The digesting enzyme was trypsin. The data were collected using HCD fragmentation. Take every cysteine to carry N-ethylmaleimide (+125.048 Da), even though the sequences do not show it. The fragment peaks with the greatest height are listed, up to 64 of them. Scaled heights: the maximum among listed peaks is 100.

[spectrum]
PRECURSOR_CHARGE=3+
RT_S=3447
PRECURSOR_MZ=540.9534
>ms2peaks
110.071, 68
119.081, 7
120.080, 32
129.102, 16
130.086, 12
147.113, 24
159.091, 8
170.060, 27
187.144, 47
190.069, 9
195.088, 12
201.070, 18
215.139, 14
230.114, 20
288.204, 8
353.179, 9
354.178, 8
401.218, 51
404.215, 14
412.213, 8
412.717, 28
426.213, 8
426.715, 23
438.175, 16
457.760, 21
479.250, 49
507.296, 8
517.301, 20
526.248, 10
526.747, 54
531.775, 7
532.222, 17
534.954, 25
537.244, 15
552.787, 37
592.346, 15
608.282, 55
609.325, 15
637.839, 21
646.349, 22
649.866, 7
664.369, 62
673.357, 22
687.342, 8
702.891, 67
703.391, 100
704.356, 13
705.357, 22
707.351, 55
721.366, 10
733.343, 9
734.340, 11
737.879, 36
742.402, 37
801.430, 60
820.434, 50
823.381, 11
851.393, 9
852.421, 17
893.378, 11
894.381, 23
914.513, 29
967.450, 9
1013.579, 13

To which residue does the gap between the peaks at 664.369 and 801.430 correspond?
Spacing 137.061 -> histidine (H), residue mass 137.059.

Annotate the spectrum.
imm. H 110.07
y6 664.37
y7 801.43
b7 707.35
b6 608.28
y7(2+) 401.22
b8 820.43
b9(2+) 479.25
y14(2+) 742.40
b10(2+) 552.79
b14(2+) 737.88
imm. F 120.08
y8 914.51
parent-18(3+) 534.95
y1 147.11
b13(2+) 673.36
b12(2+) 637.84
y8(2+) 457.76
y5 517.30
y1-18 129.10
b4 438.18
y11(2+) 592.35
b11(2+) 609.33
b5 537.24
y4 404.22
y9 1013.58
b2 195.09
y1-17 130.09
y9(2+) 507.30
b7(2+) 354.18
y12(2+) 649.87

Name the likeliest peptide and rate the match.
1. HGQDVAVLHFIGAEK	0.99